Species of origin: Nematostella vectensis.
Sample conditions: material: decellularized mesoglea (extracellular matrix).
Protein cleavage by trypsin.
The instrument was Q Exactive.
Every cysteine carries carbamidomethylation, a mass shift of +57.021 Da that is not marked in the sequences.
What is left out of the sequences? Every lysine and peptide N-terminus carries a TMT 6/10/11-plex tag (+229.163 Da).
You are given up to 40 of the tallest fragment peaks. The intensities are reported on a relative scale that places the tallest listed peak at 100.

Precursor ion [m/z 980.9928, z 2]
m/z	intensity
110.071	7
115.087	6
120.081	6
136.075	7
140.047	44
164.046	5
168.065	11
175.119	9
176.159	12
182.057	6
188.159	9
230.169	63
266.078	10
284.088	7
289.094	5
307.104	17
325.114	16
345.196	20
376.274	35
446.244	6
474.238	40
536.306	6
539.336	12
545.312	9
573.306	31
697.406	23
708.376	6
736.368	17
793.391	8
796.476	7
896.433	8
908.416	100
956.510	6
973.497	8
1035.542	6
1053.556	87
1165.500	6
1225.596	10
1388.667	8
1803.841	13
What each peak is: 376.274 is y1; 539.336 is y2; 697.406 is y4; 796.476 is y5; 956.510 is y6; 1053.556 is y7; 1225.596 is y9; 1388.667 is y10; 345.196 is b1; 474.238 is b2; 573.306 is b3; 736.368 is b4; 793.391 is b5; 908.416 is b6; 1165.500 is b8; 1035.542 is y7-H2O; 446.244 is a2; 545.312 is a3; 708.376 is a4; 136.075 is imm(Y); 230.169 is tag ion
Peptide call: N(deam)EVYGDPCVGTYK (confidence 99%)
Modified residues: deamidation on N1
Elemental formula: C81[13C]8H135N17[15N]2O28S
Mass error: +2.9 ppm
Matched intensity: 71%
Bonds covered: 11 of 12
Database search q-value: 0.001
Neutral mass: 1959.971 Da